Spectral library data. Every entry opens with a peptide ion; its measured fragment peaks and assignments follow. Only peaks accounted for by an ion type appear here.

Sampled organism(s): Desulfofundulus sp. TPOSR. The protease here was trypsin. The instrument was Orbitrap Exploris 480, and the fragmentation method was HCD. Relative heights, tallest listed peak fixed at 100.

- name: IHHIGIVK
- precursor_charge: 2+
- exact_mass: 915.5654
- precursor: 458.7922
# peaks
mz=110.072 | rel=39 | label=imm H;
mz=129.103 | rel=32 | label=y1-H2O;
mz=130.087 | rel=23 | label=y1-NH3;
mz=143.119 | rel=3 | label=int(IG-CO);
mz=147.113 | rel=34 | label=y1;
mz=171.114 | rel=3 | label=int(IG);
mz=223.157 | rel=25 | label=a2;
mz=246.183 | rel=12 | label=y2;
mz=251.151 | rel=67 | label=b2;
mz=275.127 | rel=8 | label=int(HH);
mz=284.199 | rel=4 | label=int(IGI);
mz=308.173 | rel=6 | label=int(HIG);
mz=333.721 | rel=12 | label=y6^2;
mz=336.205 | rel=3 | label=b6^2;
mz=370.199 | rel=6 | label=b3-H2O;
mz=388.210 | rel=19 | label=b3;
mz=402.250 | rel=79 | label=y7^2;
mz=416.288 | rel=19 | label=y4;
mz=421.257 | rel=17 | label=int(HIGI);
mz=445.235 | rel=4 | label=int(HHIG);
mz=529.375 | rel=24 | label=y5;
mz=558.318 | rel=26 | label=b5;
mz=643.404 | rel=7 | label=a6;
mz=666.432 | rel=100 | label=y6;
mz=671.395 | rel=21 | label=b6;
mz=770.470 | rel=5 | label=b7;
mz=803.492 | rel=8 | label=y7
$$$$
Confidence in the match: 0.99

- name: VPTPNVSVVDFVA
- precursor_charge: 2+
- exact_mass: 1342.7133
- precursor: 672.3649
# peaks
mz=120.081 | rel=100 | label=imm F;
mz=189.125 | rel=14 | label=y2;
mz=215.104 | rel=8 | label=int(VD);
mz=311.173 | rel=6 | label=int(PNV);
mz=509.276 | rel=5 | label=b5;
mz=608.342 | rel=6 | label=b6;
mz=677.374 | rel=10 | label=b7-H2O;
mz=695.381 | rel=10 | label=b7;
mz=776.430 | rel=7 | label=b8-H2O;
mz=794.443 | rel=26 | label=b8;
mz=893.520 | rel=6 | label=b9;
mz=1008.543 | rel=81 | label=b10;
mz=1155.613 | rel=10 | label=b11
$$$$
Confidence in the match: 0.99

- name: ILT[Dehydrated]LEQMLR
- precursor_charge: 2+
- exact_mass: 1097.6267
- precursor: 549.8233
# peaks
mz=102.056 | rel=8 | label=imm E;
mz=169.135 | rel=14 | label=int(LT[Dehydrated]-CO);
mz=175.120 | rel=25 | label=y1;
mz=197.129 | rel=22 | label=int(LT[Dehydrated]);
mz=199.181 | rel=20 | label=a2;
mz=227.178 | rel=8 | label=b2;
mz=282.220 | rel=12 | label=a3;
mz=288.206 | rel=9 | label=y2;
mz=310.214 | rel=12 | label=b3;
mz=326.172 | rel=6 | label=int(T[Dehydrated]LE);
mz=419.245 | rel=20 | label=y3;
mz=436.738 | rel=14 | label=y7^2;
mz=493.281 | rel=88 | label=y8^2;
mz=530.274 | rel=8 | label=y4-NH3;
mz=547.302 | rel=46 | label=y4;
mz=658.338 | rel=8 | label=y5-H2O;
mz=659.322 | rel=7 | label=y5-NH3;
mz=676.349 | rel=100 | label=y5;
mz=789.434 | rel=33 | label=y6;
mz=872.460 | rel=20 | label=y7;
mz=985.553 | rel=73 | label=y8
$$$$
Confidence in the match: 0.90